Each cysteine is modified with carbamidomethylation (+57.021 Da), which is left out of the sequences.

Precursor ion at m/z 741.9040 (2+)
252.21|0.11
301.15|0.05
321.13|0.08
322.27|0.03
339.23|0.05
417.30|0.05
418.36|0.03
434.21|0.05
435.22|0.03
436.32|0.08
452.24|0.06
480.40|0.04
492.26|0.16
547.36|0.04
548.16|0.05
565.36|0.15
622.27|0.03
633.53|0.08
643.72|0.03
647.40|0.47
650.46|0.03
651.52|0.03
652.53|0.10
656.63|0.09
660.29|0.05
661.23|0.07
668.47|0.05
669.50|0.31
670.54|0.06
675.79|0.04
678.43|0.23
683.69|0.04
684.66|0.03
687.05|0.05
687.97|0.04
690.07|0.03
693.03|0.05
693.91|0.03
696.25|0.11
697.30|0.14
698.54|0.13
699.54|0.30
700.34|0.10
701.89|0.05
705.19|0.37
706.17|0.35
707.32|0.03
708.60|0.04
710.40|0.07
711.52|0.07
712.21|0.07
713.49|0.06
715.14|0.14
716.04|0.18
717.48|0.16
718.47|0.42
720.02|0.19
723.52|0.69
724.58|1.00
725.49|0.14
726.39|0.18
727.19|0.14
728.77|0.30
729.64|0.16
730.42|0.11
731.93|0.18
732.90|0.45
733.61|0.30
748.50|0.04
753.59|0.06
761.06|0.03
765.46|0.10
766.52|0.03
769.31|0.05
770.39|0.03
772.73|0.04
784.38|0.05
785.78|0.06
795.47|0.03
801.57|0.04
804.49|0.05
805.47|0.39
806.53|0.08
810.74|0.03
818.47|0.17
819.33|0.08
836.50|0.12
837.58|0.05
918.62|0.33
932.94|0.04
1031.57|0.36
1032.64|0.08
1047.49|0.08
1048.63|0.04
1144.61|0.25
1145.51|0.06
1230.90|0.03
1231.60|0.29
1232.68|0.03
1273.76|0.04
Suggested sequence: NHSIILSAPNPEGK(+6.02) - 99%
Bonds covered: 8 of 13
Organism: Mus musculus
Precursor neutral mass: 1481.793 Da
Assignments: y4 = 436.32 | y6 = 647.40 | y7 = 718.47 | y8 = 805.47 | y9 = 918.62 | y10 = 1031.57 | y12 = 1231.60 | b2 = 252.21 | b4 = 452.24 | b5 = 565.36 | b6 = 678.43 | b7 = 765.46 | b8 = 836.50 | b10 = 1047.49 | b12 = 1273.76 | b3-18 = 321.13 | b4-18 = 434.21 | b5-18 = 547.36 | b7-17 = 748.50 | b8-18 = 818.47 | a6 = 650.46 | b11 or y11 = 1144.61 | prec-18(2+) = 732.90 | b7 13C = 766.52 | y8 13C = 806.53 | b8-18 13C = 819.33 | b8 13C = 837.58 | y10 13C = 1032.64 | b10 13C = 1048.63 | y12 13C = 1232.68

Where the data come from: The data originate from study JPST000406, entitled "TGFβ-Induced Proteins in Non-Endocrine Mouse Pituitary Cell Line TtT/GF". Sample: Mus musculus. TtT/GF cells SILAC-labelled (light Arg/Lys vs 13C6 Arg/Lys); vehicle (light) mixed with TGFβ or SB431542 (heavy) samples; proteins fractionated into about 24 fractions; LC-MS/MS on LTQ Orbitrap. Sample conditions: strain: TtT/GF; material: cultured cells; silac mix: vehicle (light) and SB431542 TGFβ receptor I inhibitor (heavy); fraction: fraction 12. The proteins were cleaved with trypsin. Run on LTQ Orbitrap. Fragment tolerance: 0.5 m/z.